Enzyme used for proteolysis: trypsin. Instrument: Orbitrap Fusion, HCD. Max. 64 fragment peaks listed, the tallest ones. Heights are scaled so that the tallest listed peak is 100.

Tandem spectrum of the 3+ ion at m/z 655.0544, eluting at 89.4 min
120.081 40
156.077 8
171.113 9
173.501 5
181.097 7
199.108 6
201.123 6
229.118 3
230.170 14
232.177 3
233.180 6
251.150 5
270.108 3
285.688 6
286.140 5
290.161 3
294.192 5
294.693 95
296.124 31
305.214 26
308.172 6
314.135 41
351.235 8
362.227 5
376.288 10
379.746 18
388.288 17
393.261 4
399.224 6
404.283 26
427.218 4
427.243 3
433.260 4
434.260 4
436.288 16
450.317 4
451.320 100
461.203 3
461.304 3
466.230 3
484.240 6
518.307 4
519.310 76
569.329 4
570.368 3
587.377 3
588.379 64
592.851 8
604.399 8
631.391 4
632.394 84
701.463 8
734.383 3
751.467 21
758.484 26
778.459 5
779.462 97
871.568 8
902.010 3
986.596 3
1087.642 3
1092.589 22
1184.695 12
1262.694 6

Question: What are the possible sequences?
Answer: (tmtpro)-VDLFPTDIGLHK(tmtpro) [99%]

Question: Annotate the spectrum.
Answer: 451.320 [y1], 588.379 [y2], 294.693 [y2^2], 701.463 [y3], 351.235 [y3^2], 758.484 [y4], 379.746 [y4^2], 871.568 [y5], 436.288 [y5^2], 986.596 [y6], 1087.642 [y7], 1184.695 [y8], 592.851 [y8^2], 404.283 [b1], 519.310 [b2], 632.394 [b3], 779.462 [b4], 1092.589 [b7], 1262.694 [b9], 570.368 [y2-H2O], 376.288 [a1], 604.399 [a3], 751.467 [a4], 171.113 [internal IG], 181.097 [internal PT-H2O], 199.108 [internal PT], 201.123 [internal DL-CO], 229.118 [internal DL], 251.150 [internal LH], 286.140 [internal DIG], 296.124 [internal PTD-H2O], 308.172 [internal GLH], 314.135 [internal PTD], 399.224 [internal DIGL], 427.218 [internal PTDI], 461.203 [internal FPTD], 484.240 [internal PTDIG], 120.081 [immonium F], 305.214 [whole tag]

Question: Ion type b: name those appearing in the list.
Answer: b1, b2, b3, b4, b7 and b9.

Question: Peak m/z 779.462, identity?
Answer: m/z 779.462 represents b4, namely the first 4 residues (VDLF), charge 1+.

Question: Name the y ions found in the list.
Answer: y1, y2, y3, y4, y5, y6, y7 and y8.